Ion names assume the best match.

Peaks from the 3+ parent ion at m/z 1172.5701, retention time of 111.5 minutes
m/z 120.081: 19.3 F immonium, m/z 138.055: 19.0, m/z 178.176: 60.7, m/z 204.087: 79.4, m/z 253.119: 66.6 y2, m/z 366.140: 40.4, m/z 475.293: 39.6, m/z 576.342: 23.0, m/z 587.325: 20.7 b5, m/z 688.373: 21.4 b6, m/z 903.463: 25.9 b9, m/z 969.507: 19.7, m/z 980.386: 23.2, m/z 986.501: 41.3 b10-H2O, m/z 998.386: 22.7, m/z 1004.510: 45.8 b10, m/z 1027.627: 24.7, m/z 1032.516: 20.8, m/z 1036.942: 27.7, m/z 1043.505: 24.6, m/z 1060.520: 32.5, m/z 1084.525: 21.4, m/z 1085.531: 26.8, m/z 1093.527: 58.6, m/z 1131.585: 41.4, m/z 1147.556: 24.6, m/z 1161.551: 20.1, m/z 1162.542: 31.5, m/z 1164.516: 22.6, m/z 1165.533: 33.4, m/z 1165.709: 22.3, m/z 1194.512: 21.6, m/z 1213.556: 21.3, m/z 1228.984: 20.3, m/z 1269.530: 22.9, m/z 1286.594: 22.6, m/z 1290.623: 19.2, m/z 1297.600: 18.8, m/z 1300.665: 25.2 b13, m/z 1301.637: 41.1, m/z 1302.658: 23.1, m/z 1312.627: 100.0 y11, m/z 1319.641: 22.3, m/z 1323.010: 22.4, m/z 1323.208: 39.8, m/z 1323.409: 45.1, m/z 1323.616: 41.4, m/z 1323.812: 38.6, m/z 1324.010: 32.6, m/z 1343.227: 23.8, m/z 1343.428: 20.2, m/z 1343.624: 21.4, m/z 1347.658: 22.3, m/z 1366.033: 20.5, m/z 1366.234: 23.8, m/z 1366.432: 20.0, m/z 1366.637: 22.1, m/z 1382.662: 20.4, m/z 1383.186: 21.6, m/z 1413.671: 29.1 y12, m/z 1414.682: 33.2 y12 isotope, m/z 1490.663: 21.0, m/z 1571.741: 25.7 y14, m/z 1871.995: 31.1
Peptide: LLC(cam)SITGGTTPAQWEDITGTTPLTFVNEC(cam)VSF
Est. probability: 0.90
Other possibilities: none
Modifications: carbamidomethylation on C3 and carbamidomethylation on C29; Formula: C155H239N37O52S2

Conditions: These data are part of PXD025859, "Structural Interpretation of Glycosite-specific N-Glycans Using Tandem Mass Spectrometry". Peptides were generated by digestion with trypsin. These are HCD spectra acquired on Orbitrap Fusion Lumos.